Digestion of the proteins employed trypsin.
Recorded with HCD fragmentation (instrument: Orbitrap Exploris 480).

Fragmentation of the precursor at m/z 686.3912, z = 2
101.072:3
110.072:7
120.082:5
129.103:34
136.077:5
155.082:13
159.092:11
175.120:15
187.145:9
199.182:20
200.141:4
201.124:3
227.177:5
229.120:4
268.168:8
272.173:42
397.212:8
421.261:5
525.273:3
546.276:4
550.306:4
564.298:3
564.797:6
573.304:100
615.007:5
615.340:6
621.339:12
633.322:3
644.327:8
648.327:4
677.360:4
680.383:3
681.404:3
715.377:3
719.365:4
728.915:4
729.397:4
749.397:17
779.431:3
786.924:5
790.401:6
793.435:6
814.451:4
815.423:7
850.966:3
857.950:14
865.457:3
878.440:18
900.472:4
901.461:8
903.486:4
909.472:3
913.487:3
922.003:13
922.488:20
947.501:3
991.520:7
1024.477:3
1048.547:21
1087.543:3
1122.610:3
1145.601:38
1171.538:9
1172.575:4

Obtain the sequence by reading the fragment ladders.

The neutral mass of the precursor (m/z 686.3912, 2+) is 1370.768 Da.

Here is the y series, read from the C-terminus and starting from water plus a proton (19.018):
y1 175.120: +156.102 = R
y3 421.261: +246.141 = tentatively F + V, order unknown
y4 550.306: +129.045 = E
y5 621.339: +71.033 = A
y6 749.397: +128.058 = Q
y7 878.440: +129.043 = E
y8 991.520: +113.080 = L/I
y9 1048.547: +57.027 = G
y10 1145.601: +97.054 = P
From the end of the y ladder to the whole peptide (MH+): 226.17 = tentatively L/I + L/I

Partial sequence: {226.17}PGLEQAE{246.141}R. L stands for leucine or isoleucine, which have the same mass.

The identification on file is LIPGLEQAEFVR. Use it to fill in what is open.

226.17 = LI (calculated 226.168)
246.141 = FV (calculated 246.137)
The whole peptide comes to 1370.756 Da, against 1370.768 measured.

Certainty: 99%
Matched peaks: 101.072 Imm-Q | 120.082 Imm-F | 155.082 int(PG) | 175.120 y1 | 199.182 a2 | 227.177 b2 | 268.168 int(IPG) | 397.212 int(PGLE) | 421.261 y3 | 525.273 int(PGLEQ) | 550.306 y4 | 564.298 y10-H2O++ | 564.797 y10-NH3++ | 573.304 y10++ | 621.339 y5 | 749.397 y6 | 878.440 y7 | 991.520 y8 | 1048.547 y9 | 1145.601 y10